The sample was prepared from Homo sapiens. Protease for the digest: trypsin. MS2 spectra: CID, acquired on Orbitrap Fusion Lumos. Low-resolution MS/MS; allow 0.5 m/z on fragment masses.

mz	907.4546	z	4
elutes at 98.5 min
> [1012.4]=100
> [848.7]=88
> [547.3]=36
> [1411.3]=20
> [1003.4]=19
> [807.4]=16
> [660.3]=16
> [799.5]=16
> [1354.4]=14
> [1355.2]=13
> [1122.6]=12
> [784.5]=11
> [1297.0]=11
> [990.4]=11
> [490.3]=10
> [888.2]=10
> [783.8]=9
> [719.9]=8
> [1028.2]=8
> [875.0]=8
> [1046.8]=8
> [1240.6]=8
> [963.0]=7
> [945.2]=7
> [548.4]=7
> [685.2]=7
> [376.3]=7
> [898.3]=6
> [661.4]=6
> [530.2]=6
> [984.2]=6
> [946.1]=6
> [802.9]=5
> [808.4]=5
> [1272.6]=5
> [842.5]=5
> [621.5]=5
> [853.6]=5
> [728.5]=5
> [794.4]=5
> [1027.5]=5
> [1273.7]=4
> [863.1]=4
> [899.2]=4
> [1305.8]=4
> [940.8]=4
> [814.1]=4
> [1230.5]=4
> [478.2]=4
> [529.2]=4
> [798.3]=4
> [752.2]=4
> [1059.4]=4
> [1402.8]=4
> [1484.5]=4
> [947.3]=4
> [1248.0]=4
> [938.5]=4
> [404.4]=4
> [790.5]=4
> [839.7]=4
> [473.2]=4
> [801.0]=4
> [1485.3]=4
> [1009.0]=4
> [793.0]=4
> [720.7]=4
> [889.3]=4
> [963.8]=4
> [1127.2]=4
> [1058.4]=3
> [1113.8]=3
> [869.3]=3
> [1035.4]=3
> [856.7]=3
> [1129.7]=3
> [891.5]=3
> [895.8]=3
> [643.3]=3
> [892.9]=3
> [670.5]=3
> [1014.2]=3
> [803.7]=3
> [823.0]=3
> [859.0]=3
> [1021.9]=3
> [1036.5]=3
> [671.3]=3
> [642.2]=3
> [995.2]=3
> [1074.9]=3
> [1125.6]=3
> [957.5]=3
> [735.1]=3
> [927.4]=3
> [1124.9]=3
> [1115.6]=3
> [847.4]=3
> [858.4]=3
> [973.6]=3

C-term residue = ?
That is lysine (K).

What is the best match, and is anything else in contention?
(+229.16)-DLK(+229.16)IES(+79.97)DVQEPTEPEDDLDIM(+15.99)LGNK(+229.16), high

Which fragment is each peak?
376.3 is y1 +K(+229.16), 490.3 is y2 +N, 547.3 is y3 +G, 660.3 is y4 +L, 807.4 is y5 +M(+15.99), 1035.4 is y7 +DI, 802.9 is y12²⁺, 719.9 is b8²⁺, 783.8 is b9²⁺ +Q, 848.7 is b10²⁺ +E, 1012.4 is b13²⁺ +PTE, 1297.0 is b18²⁺, 1354.4 is b19²⁺ +D, 621.5 is b7-H3PO4²⁺, 799.5 is b10-H3PO4²⁺, 963.0 is b13-H3PO4²⁺, 1003.4 is b13-NH3²⁺ or b13-H2O²⁺, 548.4 is y3+i, 661.4 is y4+i, 808.4 is y5+i

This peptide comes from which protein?
Eukaryotic translation initiation factor 2 subunit 2 (EIF2S2, P20042), residues 100 to 124.